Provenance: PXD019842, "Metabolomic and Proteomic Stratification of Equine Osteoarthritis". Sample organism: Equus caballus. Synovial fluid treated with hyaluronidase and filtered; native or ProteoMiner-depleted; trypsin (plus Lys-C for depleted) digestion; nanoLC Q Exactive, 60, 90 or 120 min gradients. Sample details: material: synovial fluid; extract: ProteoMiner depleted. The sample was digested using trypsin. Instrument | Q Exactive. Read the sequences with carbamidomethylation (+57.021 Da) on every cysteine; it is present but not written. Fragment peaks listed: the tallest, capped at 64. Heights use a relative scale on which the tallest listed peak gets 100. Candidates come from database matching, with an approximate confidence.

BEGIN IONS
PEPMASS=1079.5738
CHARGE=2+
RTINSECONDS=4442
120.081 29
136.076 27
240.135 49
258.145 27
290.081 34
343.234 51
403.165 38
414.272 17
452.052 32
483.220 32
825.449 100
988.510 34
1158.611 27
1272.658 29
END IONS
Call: GTVLCELINGLYPEGQAPVK
Probability correct: 0.90
PTMs: only the fixed ones | Theoretical neutral mass: 2157.1140 Da | Share of listed intensity explained: 88% | Bond coverage: 7 of 19 | Observed mass: 2157.133 Da | Specificity: one end was not made by the enzyme
Fragment annotation: 825.449 is y8+ | 343.234 is y3+ | 240.135 is b3-H2O+ | 403.165 is LCE internal | 988.510 is y9+ | 290.081 is CE internal | 483.220 is PEGQA internal | 1272.658 is y12+ | 258.145 is b3+ | 136.076 is immonium Y | 1158.611 is y11+ | 414.272 is y4+